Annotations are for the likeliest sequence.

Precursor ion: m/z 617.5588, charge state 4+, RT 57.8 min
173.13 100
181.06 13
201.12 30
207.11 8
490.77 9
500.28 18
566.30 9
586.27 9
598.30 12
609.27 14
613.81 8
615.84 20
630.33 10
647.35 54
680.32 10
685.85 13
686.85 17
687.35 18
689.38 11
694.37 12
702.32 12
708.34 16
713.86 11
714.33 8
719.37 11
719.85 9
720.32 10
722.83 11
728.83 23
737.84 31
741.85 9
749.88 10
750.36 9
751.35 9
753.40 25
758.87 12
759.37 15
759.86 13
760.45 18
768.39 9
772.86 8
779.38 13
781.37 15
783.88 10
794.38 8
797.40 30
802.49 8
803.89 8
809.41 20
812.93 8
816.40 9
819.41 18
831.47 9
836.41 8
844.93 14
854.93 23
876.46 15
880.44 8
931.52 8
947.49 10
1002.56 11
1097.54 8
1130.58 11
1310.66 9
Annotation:
y7	802.49
y8	931.52
y9	1002.56
y11(2+)	630.33
y12(2+)	694.37
y13(2+)	758.87
y14(2+)	809.41
y15(2+)	844.93
y16(2+)	880.44
b5	609.27
b6	708.34
b7	779.38
y12-17(2+)	685.85
y13-18(2+)	749.88
y13-17(2+)	750.36
y15-17(2+)	836.41
b14-18(2+)	759.86
a2	207.11
y13(2+) 13C	759.37
Top hit: AYKDMVAATEQEQAEEALRSVK (90%)
Modifications: none | Monoisotopic mass: 2466.2061 Da | Share of listed intensity explained: 23% | Cleavages seen: 10 of 21 | From protein: Selenocysteine insertion sequence-binding protein 2-like (Secisbp2l, Q6A098) | Position in protein: 812-833 | Organism: Mus musculus | Measured neutral mass: 2466.206 Da | Residues the ladder does not order: A1-M5, E12-Q13, E16-K22

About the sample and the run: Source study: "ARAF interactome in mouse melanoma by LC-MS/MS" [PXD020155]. Source organism: Mus musculus. The sample: strain: NRAS-mutated mouse melanoma cells; material: cultured melanoma cells; medium: HAM F-12 with 10% fetal bovine serum; extract: anti-ARAF immunoprecipitation, on-bead tryptic digest. Peptides were produced with trypsin as the protease. Setup: Q Exactive HF-X, HCD.